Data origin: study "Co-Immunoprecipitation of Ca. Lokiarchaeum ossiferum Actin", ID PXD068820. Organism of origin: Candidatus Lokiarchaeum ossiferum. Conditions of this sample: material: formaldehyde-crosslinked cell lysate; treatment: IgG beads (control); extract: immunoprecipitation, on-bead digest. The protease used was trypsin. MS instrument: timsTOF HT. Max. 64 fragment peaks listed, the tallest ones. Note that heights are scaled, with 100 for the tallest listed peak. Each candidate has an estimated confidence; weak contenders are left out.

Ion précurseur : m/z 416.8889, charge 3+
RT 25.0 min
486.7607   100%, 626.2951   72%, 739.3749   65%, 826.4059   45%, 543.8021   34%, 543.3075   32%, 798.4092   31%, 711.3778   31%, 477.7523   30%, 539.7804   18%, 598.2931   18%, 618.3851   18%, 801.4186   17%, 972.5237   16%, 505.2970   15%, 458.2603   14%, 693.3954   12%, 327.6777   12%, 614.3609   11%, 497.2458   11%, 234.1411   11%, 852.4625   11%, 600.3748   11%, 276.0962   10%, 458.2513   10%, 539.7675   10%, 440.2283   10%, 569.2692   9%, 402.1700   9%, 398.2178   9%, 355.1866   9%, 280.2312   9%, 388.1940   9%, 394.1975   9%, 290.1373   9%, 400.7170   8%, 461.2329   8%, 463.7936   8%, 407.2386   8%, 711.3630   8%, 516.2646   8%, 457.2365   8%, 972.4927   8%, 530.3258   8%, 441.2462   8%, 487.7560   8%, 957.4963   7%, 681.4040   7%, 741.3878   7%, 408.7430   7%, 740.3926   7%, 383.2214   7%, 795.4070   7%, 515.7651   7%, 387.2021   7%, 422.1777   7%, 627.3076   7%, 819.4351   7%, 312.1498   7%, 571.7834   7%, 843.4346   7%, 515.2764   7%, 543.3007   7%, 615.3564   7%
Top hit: YIGPARDELSK
Probability correct: 98%
Precursor mass error: -4.9 ppm
Bond coverage: 5 of 10
From protein: Fructose-bisphosphate aldolase class 2 (NEF87_000622, A0ABY6HN82)
Position in protein: 309-319
Organism: Candidatus Lokiarchaeum
Observed mass: 1247.645 Da
Stretches of unproven order: P4-D7, E8-L9, S10-K11
Assignments: 234.1411 (y2); 387.2021 (b7++); 400.7170 (y7-H2O++); 440.2283 (internal-PARD); 458.2513 (y8++); 458.2603 (y4-H2O); 477.7523 (y9-H2O++); 486.7607 (y9++); 543.3007 (y10++); 569.2692 (internal-PARDE); 801.4186 (y7-NH3); 972.5237 (y9)